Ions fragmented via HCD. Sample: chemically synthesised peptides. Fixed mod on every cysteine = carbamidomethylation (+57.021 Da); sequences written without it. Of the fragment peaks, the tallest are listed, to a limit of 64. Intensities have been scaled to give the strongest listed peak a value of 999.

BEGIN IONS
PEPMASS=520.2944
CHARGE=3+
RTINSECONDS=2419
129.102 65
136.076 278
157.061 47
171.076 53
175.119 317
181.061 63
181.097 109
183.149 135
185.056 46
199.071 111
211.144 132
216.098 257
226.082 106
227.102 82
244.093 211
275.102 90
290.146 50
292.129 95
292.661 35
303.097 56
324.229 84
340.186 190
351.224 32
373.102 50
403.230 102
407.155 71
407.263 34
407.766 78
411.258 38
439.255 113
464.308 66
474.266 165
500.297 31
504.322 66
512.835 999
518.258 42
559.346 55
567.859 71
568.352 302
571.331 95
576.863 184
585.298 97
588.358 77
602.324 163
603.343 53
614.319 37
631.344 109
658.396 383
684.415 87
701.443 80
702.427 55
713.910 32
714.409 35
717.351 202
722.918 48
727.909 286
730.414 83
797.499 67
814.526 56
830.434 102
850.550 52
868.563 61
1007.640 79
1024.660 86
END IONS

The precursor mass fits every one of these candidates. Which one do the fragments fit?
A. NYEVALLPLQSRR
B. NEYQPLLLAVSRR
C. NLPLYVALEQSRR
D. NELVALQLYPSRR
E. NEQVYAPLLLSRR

Candidate B, NEYQPLLLAVSRR. For the b and y ions, the match counts are 4 for A, 14 for B, 2 for C, 4 for D and 4 for E.

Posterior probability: 99%
Explained peaks:
y9(2+) 512.84
y11(2+) 658.40
y1 175.12
y10-17(2+) 568.35
imm(Y) 136.08
a2 216.10
b2 244.09
y10(2+) 576.86
int(PL-28) 183.15
int(PL) 211.14
b2-18 226.08
y5-17 571.33
int(YQ) 292.13
y6-17 684.42
y9 1024.66
int(PLL) 324.23
y6 701.44
y9-17 1007.64
y7(2+) 407.77
y5 588.36
y10-18(2+) 567.86
b3 407.16
y7-17 797.50
y8(2+) 464.31
y9-17(2+) 504.32
y7 814.53
y12(2+) 722.92
y12-17(2+) 714.41
y6(2+) 351.22
y12-18(2+) 713.91
y4-17 500.30